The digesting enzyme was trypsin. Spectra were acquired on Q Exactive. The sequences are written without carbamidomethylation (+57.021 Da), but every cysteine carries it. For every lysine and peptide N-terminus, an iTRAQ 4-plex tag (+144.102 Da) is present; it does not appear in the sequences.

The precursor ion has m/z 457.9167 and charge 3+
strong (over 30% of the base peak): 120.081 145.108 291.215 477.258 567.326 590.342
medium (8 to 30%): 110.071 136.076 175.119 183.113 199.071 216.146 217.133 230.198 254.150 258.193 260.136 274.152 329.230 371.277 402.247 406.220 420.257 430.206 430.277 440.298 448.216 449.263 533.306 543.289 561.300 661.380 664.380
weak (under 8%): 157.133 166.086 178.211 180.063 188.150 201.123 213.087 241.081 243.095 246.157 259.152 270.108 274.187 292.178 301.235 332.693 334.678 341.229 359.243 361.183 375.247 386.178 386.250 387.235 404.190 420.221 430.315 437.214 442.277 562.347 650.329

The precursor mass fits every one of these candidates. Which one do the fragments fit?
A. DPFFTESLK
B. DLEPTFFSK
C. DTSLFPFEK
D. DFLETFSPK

C, DTSLFPFEK. In terms of matched b and y ions, the counts are 2 for A, 2 for B, 9 for C and 2 for D.

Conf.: 99%
Identified fragments: 120.08 imm F | 145.11 whole tag | 260.14 b1+ | 274.19 y1-NH3+ | 291.22 y1+ | 332.69 y4++ | 361.18 b2+ | 402.25 y2-H2O+ | 420.22 a3+ | 420.26 y2+ | 430.21 b3-H2O+ | 448.22 b3+ | 533.31 a4+ | 543.29 b4-H2O+ | 561.30 b4+ | 567.33 y3+ | 664.38 y4+